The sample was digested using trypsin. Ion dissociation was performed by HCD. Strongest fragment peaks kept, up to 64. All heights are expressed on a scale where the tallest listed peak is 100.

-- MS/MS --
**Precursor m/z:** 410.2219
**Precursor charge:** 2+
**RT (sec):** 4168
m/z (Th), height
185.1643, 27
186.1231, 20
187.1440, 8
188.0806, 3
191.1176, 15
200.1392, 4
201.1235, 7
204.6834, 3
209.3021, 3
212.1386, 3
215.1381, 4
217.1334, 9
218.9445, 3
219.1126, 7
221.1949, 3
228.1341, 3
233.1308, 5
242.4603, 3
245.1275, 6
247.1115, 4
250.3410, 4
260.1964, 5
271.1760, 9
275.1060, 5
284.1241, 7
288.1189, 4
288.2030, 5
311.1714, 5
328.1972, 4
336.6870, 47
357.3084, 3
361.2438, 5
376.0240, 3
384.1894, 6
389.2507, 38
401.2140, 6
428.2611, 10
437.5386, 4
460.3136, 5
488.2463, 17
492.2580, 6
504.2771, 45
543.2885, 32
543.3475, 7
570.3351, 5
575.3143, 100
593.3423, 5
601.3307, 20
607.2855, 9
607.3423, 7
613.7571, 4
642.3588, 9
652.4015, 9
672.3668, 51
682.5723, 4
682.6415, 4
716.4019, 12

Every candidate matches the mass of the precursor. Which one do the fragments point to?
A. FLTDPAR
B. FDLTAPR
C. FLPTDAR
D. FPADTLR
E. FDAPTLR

Which one? D, FPADTLR. Matching b and y ions: 2 for A, 2 for B, 2 for C, 7 for D and 4 for E.

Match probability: 99%
Explained peaks: 187.1440: int(TL-CO) | 215.1381: int(TL) | 217.1334: a2 | 245.1275: b2 | 271.1760: y2-NH3 | 284.1241: int(PAD) | 288.1189: int(ADT) | 288.2030: y2 | 336.6870: y6++ | 389.2507: y3 | 401.2140: parent-H2O++ | 504.2771: y4 | 575.3143: y5 | 672.3668: y6